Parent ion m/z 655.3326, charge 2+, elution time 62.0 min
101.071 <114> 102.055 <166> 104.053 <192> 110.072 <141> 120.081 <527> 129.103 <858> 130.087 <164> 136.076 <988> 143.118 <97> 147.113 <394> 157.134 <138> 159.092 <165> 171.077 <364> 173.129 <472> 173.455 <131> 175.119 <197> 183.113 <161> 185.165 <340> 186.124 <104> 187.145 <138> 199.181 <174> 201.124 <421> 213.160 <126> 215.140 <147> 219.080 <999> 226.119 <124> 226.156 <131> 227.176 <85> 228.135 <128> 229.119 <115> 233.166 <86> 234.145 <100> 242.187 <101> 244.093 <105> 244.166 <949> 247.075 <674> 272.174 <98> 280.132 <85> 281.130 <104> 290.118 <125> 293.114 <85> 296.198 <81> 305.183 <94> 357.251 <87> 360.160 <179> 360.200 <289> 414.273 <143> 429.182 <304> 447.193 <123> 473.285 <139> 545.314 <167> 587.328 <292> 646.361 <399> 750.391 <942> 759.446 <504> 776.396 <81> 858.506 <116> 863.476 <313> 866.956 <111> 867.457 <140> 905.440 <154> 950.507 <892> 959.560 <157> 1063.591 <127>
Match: DMLSIYNLGAGR
Estimated probability: 99%
Monoisotopic mass: 1308.6496 Da
Backbone bonds with an ion: 8 of 11
Neutral mass: 1308.651 Da
Peak annotations:
101.071 <114>(none) 102.055 <166>(none) 104.053 <192>(Imm-M) 110.072 <141>(none) 120.081 <527>(none) 129.103 <858>(none) 130.087 <164>(none) 136.076 <988>(Imm-Y) 143.118 <97>(none) 147.113 <394>(none) 157.134 <138>(none) 159.092 <165>(none) 171.077 <364>(none) 173.129 <472>(none) 173.455 <131>(none) 175.119 <197>(y1) 183.113 <161>(none) 185.165 <340>(none) 186.124 <104>(none) 187.145 <138>(none) 199.181 <174>(none) 201.124 <421>(none) 213.160 <126>(none) 215.140 <147>(none) 219.080 <999>(a2) 226.119 <124>(none) 226.156 <131>(none) 227.176 <85>(none) 228.135 <128>(none) 229.119 <115>(none) 233.166 <86>(none) 234.145 <100>(none) 242.187 <101>(none) 244.093 <105>(none) 244.166 <949>(none) 247.075 <674>(b2) 272.174 <98>(none) 280.132 <85>(none) 281.130 <104>(none) 290.118 <125>(none) 293.114 <85>(none) 296.198 <81>(none) 305.183 <94>(none) 357.251 <87>(none) 360.160 <179>(b3) 360.200 <289>(y4) 414.273 <143>(none) 429.182 <304>(b4-H2O) 447.193 <123>(b4) 473.285 <139>(y5) 545.314 <167>(none) 587.328 <292>(y6) 646.361 <399>(none) 750.391 <942>(y7) 759.446 <504>(none) 776.396 <81>(none) 858.506 <116>(none) 863.476 <313>(y8) 866.956 <111>(none) 867.457 <140>(none) 905.440 <154>(none) 950.507 <892>(y9) 959.560 <157>(none) 1063.591 <127>(y10)

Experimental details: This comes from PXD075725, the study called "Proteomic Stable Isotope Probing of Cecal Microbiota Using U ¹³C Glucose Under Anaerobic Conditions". Recorded for this sample: organism: mouse cecal microbiota; treatment: 100% U-13C glucose labelling; medium: deoxygenated M9 medium with 0.3 g/L sodium thioglycolate; setting: anaerobic incubation. Cleavage enzyme: trypsin. Fragment spectra were generated by HCD and measured on Orbitrap Fusion Lumos.